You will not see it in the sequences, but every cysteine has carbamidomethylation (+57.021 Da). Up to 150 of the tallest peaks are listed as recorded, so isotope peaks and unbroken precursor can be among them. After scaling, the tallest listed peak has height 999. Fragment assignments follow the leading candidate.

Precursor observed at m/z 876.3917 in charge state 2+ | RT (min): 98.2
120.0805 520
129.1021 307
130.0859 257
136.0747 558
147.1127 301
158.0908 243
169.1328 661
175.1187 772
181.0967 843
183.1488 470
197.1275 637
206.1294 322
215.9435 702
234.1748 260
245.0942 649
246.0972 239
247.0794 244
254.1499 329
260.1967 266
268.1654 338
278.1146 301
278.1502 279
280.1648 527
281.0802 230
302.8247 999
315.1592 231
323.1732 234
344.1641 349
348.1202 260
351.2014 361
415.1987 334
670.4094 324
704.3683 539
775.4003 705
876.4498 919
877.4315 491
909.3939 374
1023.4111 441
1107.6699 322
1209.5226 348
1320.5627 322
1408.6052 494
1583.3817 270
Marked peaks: 175.1187 y1, 1023.4111 y8, 1209.5226 y10, 1408.6052 y12, 245.0942 b2, 344.1641 b3, 415.1987 b4, 158.0908 y1-NH3, 1320.5627 y11-NH3, 181.0967 b2-CH4SO, 280.1648 b3-CH4SO, 351.2014 b4-CH4SO, 268.1654 int PVA, 246.0972 b2 iso1
Candidates, best first:
1. M[Oxidation]PVAQSVDELMEACR - 0.90
Modified residues: oxidation on M1
Chemical formula: C70H118N20O26S3
Intensity explained: 34%
Taxon: Proteus mirabilis
Observed mass: 1750.769 Da
Order not fixed by the main ion series: M1-P2, S6-V7, D8-C14

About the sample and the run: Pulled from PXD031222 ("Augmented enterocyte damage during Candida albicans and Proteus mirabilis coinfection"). Species listed for the study: Candida albicans and Proteus mirabilis HI4320. Experimental condition: strain: HI4320; medium: KBM cell culture medium; treatment: none (unconditioned medium); time: 5 h. Protein cleavage by trypsin. What were the spectra measured on? Q Exactive HF.